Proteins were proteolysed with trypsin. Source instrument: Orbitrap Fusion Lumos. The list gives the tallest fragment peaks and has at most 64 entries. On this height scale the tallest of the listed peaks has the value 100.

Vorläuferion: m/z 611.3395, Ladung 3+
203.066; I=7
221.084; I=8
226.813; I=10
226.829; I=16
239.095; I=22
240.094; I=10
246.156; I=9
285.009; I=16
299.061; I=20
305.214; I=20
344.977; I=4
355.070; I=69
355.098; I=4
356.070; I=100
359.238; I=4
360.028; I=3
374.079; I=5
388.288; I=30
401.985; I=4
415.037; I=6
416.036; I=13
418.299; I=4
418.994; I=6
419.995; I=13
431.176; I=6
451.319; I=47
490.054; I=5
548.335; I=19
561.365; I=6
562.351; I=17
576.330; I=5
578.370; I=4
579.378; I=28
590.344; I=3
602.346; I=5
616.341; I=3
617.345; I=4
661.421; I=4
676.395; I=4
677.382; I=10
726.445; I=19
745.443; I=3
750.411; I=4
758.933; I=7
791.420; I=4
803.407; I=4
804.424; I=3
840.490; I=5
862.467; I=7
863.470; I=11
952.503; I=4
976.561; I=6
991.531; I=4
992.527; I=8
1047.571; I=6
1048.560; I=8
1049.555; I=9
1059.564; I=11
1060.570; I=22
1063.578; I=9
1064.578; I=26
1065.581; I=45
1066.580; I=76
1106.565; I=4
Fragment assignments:
* 451.319 = y1
* 579.378 = y2
* 726.445 = y3
* 840.490 = y4
* 758.933 = y7(2+)
* 203.066 = b2
* 431.176 = b4
* 863.470 = b5
* 992.527 = b6
* 1106.565 = b7
* 561.365 = y2-H2O
* 562.351 = y2-NH3
* 952.503 = y5-NH3
* 305.214 = intact tag
Candidate peptides:
1. SDIDK[TMTpro]ENFQK[TMTpro] (confidence 0.99)
PTMs: a TMTpro tag on K5 and a TMTpro tag on K10; Error: -0.3 ppm; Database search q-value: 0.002; Protein match: Putative hydrolase (Bd0978, Q6MP85); Protein positions: 83-92; Order not fixed by the main ion series: S1-D2